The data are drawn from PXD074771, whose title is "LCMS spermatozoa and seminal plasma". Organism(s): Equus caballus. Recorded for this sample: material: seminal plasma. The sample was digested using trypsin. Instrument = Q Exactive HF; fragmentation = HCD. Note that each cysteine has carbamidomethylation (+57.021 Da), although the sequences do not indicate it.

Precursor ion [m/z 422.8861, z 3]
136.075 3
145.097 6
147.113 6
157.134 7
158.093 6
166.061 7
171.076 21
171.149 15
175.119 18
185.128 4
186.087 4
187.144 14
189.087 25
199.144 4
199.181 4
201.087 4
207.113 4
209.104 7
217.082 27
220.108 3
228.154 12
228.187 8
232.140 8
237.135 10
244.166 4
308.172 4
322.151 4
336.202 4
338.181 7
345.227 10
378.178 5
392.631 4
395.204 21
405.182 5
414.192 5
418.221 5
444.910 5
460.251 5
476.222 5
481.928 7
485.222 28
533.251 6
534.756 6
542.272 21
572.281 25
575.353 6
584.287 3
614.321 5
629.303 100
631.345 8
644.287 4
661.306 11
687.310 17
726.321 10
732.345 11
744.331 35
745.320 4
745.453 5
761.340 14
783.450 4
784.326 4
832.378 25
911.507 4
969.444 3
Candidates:
1) VVVHAGEDDLGR - firm, 99%
PTMs: none
Molecular formula: C53H87N17O19
Calculated mass: 1265.6364 Da
Bond coverage: 9 of 11
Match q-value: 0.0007
Measured neutral mass: 1265.636 Da
Termini: one end was not made by the enzyme
Residues whose order the peaks leave open: G6-D8
Ion assignments: y9^2+ (485.222) | y8 (832.378) | y1 (175.119) | a2 (171.149) | y7 (761.340) | y3 (345.227) | y2 (232.140) | y1-NH3 (158.093) | y10^2+ (534.756) | y4 (460.251) | VVH internal (336.202) | VHA internal (308.172) | b2 (199.144) | y11^2+ (584.287) | y9 (969.444)